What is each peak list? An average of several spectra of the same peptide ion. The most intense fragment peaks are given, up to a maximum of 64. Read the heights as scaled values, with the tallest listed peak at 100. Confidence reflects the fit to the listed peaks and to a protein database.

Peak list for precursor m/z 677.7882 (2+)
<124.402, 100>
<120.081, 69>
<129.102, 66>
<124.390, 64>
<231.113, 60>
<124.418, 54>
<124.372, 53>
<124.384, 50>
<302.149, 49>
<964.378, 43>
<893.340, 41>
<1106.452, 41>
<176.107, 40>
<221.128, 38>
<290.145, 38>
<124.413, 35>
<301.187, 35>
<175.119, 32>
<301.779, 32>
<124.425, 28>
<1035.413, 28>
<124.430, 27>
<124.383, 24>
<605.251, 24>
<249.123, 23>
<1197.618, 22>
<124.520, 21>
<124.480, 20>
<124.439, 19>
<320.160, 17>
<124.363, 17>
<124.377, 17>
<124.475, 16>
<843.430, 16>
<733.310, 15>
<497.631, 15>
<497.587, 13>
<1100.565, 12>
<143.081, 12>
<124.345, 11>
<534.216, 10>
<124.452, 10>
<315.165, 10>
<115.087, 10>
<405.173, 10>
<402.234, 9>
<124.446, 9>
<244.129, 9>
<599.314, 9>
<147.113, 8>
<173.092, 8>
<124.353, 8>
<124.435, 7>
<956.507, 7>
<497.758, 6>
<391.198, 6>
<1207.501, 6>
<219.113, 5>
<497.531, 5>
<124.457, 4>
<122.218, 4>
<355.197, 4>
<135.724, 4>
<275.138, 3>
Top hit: FTAAAC[+57.0215]QAEDDR
ID confidence: 99%
Modifications: carbamidomethylation on C6; Elemental formula: C54H83N17O22S; Share of listed intensity explained: 38%; Bond coverage: 11 of 11; From protein: Serine/threonine transporter SstT (sstT, P0AGE4); Organism: Escherichia coli
Annotated peaks:
m/z 120.081: Imm-F
m/z 231.113: b2-18
m/z 302.149: b3-18
m/z 964.378: y8
m/z 893.340: y7
m/z 1106.452: y10
m/z 221.128: a2
m/z 290.145: y2
m/z 175.119: y1
m/z 1035.413: y9
m/z 605.251: y5
m/z 249.123: b2
m/z 320.160: b3
m/z 733.310: y6
m/z 534.216: y4
m/z 315.165: int TAAA
m/z 405.173: y3
m/z 244.129: int TAA
m/z 391.198: b4
m/z 1207.501: y11

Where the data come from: Sample from Escherichia coli. Which fragmentation method? HCD.